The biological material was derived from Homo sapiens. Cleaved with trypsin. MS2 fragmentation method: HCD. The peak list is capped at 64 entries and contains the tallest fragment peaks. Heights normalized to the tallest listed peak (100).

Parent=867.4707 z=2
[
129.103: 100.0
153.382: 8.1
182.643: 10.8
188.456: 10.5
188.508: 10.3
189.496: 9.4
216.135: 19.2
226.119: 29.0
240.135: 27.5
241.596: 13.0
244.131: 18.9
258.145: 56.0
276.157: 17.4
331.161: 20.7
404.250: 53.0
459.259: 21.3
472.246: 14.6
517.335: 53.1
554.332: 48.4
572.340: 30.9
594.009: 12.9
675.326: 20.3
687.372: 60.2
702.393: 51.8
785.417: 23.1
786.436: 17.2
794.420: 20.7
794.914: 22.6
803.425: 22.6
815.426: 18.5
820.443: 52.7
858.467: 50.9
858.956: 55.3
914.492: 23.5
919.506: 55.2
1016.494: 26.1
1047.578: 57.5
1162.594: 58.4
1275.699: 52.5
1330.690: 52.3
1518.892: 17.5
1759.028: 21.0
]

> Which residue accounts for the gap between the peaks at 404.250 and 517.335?
The gap is 113.085, which matches leucine or isoleucine (L/I), residue mass 113.084.

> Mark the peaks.
y2+ 276.16
y3+ 404.25
y4+ 517.34
y7+ 820.44
y8+ 919.51
y9+ 1047.58
y10+ 1162.59
y11+ 1275.70
y12++ 702.39
b2+ 216.14
b3+ 331.16
b4+ 459.26
b5+ 572.34
b6+ 687.37
b7+ 815.43
b8+ 914.49
b12+ 1330.69
b14++ 794.42
y1-H2O+ 129.10
y2-H2O+ 258.15
y7-NH3+ 803.43
b5-H2O+ 554.33
b14-H2O++ 785.42
p-H2O++ 858.47
p-NH3++ 858.96
KD internal 244.13

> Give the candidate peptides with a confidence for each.
SKDKLDQVSSEIKEK
Est. probability: 99%

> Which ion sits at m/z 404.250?
It is y3+ at m/z 404.250: the last 3 residues (KEK), charge 1+.

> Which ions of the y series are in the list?
y2, y3, y4, y7, y8, y9, y10, y11 and y12.